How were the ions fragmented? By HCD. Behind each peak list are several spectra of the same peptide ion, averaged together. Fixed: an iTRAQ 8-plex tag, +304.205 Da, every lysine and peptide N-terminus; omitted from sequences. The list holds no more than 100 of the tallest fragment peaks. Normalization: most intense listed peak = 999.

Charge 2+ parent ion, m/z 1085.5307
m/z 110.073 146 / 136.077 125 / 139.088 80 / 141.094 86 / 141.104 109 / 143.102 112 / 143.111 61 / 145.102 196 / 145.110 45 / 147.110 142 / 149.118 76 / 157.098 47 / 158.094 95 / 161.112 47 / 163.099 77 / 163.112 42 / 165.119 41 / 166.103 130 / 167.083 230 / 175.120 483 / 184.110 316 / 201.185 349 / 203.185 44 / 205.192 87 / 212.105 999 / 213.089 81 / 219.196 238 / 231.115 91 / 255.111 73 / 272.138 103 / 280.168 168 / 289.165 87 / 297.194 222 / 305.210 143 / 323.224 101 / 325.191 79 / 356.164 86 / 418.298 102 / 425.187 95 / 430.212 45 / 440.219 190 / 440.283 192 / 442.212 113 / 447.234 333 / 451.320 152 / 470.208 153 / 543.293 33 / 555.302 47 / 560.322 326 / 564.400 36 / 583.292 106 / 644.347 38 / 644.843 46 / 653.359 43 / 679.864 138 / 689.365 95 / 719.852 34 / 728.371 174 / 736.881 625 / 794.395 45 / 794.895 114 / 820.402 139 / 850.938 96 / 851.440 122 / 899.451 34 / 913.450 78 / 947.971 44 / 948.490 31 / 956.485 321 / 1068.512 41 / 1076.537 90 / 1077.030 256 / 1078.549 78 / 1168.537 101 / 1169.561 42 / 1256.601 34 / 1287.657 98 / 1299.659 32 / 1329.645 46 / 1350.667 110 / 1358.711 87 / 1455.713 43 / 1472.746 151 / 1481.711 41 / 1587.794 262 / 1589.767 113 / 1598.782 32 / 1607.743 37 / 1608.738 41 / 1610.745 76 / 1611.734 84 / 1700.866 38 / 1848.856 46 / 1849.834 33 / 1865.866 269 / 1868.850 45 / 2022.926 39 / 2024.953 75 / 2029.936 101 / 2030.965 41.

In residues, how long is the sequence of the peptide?
16 amino acid residues.

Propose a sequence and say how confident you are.
* Q(-17.03)FPNIDNAYMELGTNR, very high, 99%

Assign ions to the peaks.
y1 +R 175.120, y2 +N 289.165, y4 +GT 447.234, y5 +L 560.322, y6 +E 689.365, y7 +M 820.402, y10 +NAY 1168.537, y14 1607.743, b9 1350.667, b10 +M 1481.711, b11 +E 1610.745, y1-NH3 158.094, y2-NH3 272.138, y4-NH3 430.212, y5-NH3 543.293, y14-H2O 1589.767, b8-H2O 1169.561, parent-H2O^2 1076.537, parent-NH3^2 1077.030, internal-PNI 325.191, internal-PNID 440.219, imm(Y) 136.077, tag ion 305.210, y14 13C 1608.738, b11 13C 1611.734